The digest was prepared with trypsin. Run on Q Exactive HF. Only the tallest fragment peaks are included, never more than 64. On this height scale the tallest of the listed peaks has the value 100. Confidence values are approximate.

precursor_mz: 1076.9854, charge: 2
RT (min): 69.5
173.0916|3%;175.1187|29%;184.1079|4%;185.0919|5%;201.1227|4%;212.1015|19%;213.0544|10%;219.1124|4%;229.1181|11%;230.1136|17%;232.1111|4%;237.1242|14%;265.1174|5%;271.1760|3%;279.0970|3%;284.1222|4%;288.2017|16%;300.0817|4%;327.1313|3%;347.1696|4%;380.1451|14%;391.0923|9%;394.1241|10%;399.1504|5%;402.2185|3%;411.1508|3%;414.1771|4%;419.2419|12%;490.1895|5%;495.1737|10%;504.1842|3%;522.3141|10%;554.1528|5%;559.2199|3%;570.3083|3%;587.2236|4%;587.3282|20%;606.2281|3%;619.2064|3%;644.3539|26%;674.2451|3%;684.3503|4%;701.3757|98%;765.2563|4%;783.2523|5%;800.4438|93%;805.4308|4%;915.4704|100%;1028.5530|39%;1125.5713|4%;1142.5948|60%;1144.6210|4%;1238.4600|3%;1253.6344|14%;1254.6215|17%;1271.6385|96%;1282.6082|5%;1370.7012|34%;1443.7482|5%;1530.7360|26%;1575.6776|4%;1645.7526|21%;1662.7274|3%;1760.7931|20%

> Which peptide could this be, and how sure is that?
GASYEDC(cam)VENIDVGGPAMIR (confident, 99%)

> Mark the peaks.
y9 at 915.47; y7 at 701.38; y12 at 1271.64; y8 at 800.44; y11 at 1142.59; y10 at 1028.55; y13 at 1370.70; y1 at 175.12; y6 at 644.35; y14 at 1530.74; y15 at 1645.75; y5 at 587.33; int(GGP) at 212.10; y12-NH3 at 1254.62; y2 at 288.20; int(SYE) at 380.15; y12-H2O at 1253.63; y3 at 419.24; int(VE) at 229.12; int(SYED) at 495.17; b5-H2O at 490.19; b7 at 783.25; y11-NH3 at 1125.57; y7-NH3 at 684.35; int(VE-CO) at 201.12; b7-H2O at 765.26; y5-NH3 at 570.31; y3-NH3 at 402.22; y2-NH3 at 271.18